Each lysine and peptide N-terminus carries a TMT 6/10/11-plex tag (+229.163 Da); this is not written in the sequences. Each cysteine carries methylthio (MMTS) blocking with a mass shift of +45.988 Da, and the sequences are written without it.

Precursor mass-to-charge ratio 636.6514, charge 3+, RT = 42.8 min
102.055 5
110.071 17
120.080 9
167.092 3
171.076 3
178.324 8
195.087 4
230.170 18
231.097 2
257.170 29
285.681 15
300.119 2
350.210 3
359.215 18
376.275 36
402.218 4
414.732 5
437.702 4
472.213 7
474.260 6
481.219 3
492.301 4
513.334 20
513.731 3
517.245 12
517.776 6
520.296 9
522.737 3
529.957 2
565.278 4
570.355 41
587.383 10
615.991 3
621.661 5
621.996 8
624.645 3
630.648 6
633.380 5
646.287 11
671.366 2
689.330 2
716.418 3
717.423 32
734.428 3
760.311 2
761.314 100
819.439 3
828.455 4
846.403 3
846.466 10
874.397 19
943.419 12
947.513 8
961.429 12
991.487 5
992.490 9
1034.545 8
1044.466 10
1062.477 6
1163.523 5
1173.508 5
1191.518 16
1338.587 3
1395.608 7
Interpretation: GDDEDISTEFGHK [0.99]
Modified residues: only the fixed ones; Theoretical neutral mass: 1906.9314 Da; Precursor mass error: +0.5 ppm; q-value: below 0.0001; Species: Mus musculus; Observed mass: 1906.932 Da; Order taken from the database: G1-D2
Peak annotations:
102.055 5 imm E
110.071 17 imm H
120.080 9 imm F
167.092 3 internal GH-CO
171.076 3 ?
178.324 8 ?
195.087 4 internal GH
230.170 18 cleaved tag
231.097 2 internal TE
257.170 29 y_2²⁺
285.681 15 y_3²⁺
300.119 2 ?
350.210 3 ?
359.215 18 y_4²⁺
376.275 36 y_1
402.218 4 b_2
414.732 5 y_5-H2O²⁺
437.702 4 ?
472.213 7 ?
474.260 6 y_6²⁺
481.219 3 ?
492.301 4 ?
513.334 20 y_2
513.731 3 ?
517.245 12 b_3
517.776 6 y_7²⁺
520.296 9 ?
522.737 3 ?
529.957 2 ?
565.278 4 ?
570.355 41 y_3
587.383 10 ?
615.991 3 ?
621.661 5 ?
621.996 8 ?
624.645 3 ?
630.648 6 p-H2O³⁺
633.380 5 ?
646.287 11 b_4
671.366 2 ?
689.330 2 ?
716.418 3 ?
717.423 32 y_4
734.428 3 ?
760.311 2 ?
761.314 100 b_5
819.439 3 ?
828.455 4 y_5-H2O
846.403 3 a_6
846.466 10 y_5
874.397 19 b_6
943.419 12 b_7-H2O
947.513 8 y_6
961.429 12 b_7
991.487 5 ?
992.490 9 ?
1034.545 8 y_7
1044.466 10 b_8-H2O
1062.477 6 b_8
1163.523 5 a_9
1173.508 5 b_9-H2O
1191.518 16 b_9
1338.587 3 b_10
1395.608 7 b_11

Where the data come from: The sample was sourced from Mus musculus. Conditions of this sample: strain: C57BL/6J; material: quadriceps muscle; extract: TiO2 phosphopeptide enrichment (acetyl-lysine flow-through); sex: female; mixed groups: young, aged, aged + Corylin, pooled reference. Enzymatic digestion was performed using trypsin. Note that the instrument was Orbitrap Fusion Lumos.